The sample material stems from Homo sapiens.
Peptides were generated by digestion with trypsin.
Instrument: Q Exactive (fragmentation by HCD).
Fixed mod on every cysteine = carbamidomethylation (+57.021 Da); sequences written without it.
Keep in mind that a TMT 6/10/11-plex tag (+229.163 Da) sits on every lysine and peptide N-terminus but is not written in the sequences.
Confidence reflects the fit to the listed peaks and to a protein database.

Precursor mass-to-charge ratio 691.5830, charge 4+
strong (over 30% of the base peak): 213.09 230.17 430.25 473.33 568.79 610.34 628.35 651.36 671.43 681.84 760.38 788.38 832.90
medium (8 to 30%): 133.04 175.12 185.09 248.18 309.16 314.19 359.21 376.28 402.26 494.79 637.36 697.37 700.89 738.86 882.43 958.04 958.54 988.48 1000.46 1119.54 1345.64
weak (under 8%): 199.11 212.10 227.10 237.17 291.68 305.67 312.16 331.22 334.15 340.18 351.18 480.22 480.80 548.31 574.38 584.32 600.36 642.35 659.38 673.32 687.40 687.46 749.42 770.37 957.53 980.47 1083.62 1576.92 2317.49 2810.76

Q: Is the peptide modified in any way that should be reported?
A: Negative.

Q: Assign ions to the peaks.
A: [(175.12, "y1"), (331.22, "y2"), (568.79, "y9++"), (681.84, "y11++"), (738.86, "y12++"), (832.90, "y14++"), (882.43, "y15++"), (988.48, "y17++"), (359.21, "b1"), (430.25, "b2"), (628.35, "b4"), (788.38, "b5"), (1000.46, "b7"), (548.31, "y4-NH3"), (1119.54, "y9-NH3"), (1345.64, "y11-NH3"), (673.32, "y11-NH3++"), (610.34, "b4-H2O"), (770.37, "b5-H2O"), (402.26, "a2"), (600.36, "a4"), (760.38, "a5"), (185.09, "int(PD-CO)"), (199.11, "int(PT)"), (212.10, "int(NP)"), (213.09, "int(PD)"), (227.10, "int(PE)"), (312.16, "int(PDV)"), (133.04, "imm. C(cam)"), (230.17, "intact tag")]

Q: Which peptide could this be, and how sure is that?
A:
1. EAPTCPDVSTNPEPCSLNPHRR, 99%

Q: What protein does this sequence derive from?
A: Mucin-2 (MUC2, Q02817), residues 1023 to 1044.

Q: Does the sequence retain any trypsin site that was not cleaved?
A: Yes; the enzyme missed 1, after R21.